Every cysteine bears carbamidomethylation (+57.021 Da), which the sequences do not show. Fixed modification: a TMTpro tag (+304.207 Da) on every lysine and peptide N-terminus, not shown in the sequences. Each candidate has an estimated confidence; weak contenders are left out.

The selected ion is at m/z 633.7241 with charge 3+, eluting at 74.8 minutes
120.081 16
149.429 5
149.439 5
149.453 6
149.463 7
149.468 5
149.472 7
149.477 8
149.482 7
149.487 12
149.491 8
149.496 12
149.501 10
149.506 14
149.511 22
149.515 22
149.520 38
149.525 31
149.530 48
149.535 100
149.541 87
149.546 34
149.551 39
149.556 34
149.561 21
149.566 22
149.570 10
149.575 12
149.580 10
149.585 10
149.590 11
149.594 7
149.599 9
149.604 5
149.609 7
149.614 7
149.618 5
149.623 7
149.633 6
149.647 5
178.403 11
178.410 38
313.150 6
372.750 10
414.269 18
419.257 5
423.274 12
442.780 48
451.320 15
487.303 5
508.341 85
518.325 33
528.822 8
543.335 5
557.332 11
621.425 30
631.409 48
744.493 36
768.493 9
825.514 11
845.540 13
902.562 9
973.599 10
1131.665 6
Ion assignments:
y1 451.320
y2 508.341
y3 621.425
y4 768.493
y5 825.514
b1 419.257
b2 518.325
b3 631.409
b4 744.493
b5 845.540
b6 902.562
b7 973.599
b9 1131.665
imm. F 120.081
Rank 1: NVLLTGATGFLGK - very strong
Modified residues: only the fixed ones
Error: +1.0 ppm
Matched intensity: 27%
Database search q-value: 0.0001
Organism: Homo sapiens
Neutral mass: 1898.150 Da

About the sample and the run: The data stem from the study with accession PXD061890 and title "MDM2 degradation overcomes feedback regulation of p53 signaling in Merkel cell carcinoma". Organism(s): Homo sapiens. Proteins were subjected to digestion with trypsin. Mass spectrometer Orbitrap Fusion Lumos, fragmentation HCD.